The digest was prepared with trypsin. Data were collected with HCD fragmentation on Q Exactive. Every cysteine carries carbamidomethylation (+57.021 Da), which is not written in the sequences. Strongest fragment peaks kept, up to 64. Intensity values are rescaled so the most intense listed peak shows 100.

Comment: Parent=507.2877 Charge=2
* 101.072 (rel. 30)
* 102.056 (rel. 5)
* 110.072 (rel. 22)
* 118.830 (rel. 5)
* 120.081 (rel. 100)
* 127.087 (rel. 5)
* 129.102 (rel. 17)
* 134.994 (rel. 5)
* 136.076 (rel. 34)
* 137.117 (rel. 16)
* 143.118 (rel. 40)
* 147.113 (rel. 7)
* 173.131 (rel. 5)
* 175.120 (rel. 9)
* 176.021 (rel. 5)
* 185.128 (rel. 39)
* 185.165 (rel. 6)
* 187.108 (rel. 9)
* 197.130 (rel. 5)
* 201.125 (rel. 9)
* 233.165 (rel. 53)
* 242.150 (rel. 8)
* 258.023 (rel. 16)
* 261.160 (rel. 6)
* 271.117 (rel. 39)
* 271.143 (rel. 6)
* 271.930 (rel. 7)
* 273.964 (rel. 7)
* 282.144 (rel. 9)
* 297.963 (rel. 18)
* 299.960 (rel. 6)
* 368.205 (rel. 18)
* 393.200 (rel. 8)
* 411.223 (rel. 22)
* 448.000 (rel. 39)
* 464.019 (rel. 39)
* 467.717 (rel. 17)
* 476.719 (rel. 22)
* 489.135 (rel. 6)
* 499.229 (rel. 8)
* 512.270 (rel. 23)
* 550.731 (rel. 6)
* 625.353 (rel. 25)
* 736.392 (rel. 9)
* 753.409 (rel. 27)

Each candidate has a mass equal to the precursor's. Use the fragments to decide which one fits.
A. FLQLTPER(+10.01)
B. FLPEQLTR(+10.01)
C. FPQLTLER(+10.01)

Option A, FLQLTPER(+10.01).

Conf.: very high
Fragment matches: 101.07 imm(Q), 102.06 imm(E), 120.08 imm(F), 185.13 y1, 233.17 a2, 261.16 b2, 368.21 y6-H2O(2+), 411.22 y3, 512.27 y4, 625.35 y5, 736.39 y6-NH3, 753.41 y6